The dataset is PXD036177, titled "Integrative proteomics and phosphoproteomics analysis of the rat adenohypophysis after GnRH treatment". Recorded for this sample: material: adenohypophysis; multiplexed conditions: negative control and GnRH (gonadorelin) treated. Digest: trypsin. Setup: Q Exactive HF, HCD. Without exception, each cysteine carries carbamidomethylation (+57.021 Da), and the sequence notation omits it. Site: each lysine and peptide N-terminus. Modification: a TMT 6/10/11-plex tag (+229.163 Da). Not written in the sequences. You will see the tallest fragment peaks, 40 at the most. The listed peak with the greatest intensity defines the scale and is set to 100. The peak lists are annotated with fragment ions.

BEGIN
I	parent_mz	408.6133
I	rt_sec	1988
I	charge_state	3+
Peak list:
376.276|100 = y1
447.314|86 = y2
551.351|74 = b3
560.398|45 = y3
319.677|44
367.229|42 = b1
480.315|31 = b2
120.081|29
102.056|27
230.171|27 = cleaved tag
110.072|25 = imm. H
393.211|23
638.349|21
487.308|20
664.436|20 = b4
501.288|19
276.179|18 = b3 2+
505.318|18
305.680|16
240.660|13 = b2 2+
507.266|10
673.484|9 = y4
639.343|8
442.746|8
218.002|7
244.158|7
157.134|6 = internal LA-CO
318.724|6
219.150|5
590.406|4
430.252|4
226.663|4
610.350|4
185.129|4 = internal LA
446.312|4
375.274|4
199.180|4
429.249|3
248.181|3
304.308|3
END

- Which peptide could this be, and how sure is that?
  HLAILAK
Probability: 0.99